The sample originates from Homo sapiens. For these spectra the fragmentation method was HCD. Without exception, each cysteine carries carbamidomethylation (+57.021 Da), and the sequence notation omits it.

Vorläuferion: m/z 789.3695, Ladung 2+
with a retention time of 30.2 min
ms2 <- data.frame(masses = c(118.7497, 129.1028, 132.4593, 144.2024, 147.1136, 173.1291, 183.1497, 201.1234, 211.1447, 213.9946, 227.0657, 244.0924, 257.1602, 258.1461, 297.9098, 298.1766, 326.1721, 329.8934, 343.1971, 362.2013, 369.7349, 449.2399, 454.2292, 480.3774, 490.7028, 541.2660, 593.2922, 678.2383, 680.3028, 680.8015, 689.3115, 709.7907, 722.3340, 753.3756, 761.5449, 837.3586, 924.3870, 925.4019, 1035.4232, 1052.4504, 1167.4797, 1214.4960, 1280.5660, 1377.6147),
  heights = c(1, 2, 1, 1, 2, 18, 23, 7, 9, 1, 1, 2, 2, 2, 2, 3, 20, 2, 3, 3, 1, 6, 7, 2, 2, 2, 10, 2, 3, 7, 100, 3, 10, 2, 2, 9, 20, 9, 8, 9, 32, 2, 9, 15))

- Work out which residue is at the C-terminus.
  Lysine (K).

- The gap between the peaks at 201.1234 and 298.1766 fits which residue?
  The match is proline (P): gap 97.0532, residue mass 97.0528.

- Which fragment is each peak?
  y1 = 147.1136, y3 = 362.2013, y4 = 449.2399, y6 = 593.2922, y7 = 722.3340, y8 = 837.3586, y9 = 924.3870, y10 = 1052.4504, y11 = 1167.4797, y12 = 1280.5660, y13 = 1377.6147, y13^2 = 689.3115, b2 = 201.1234, b3 = 298.1766, y1-H2O = 129.1028, y2-H2O = 257.1602, y2-NH3 = 258.1461, y10-NH3 = 1035.4232, y13-H2O^2 = 680.3028, y13-NH3^2 = 680.8015, a2 = 173.1291, internal-LP-CO = 183.1497, internal-LP = 211.1447, internal-DQ = 244.0924, internal-PLD = 326.1721, internal-PLDQ = 454.2292, internal-PLDQS = 541.2660

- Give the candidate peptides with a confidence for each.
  {"SLPLDQSDEGSSSQK": 0.99}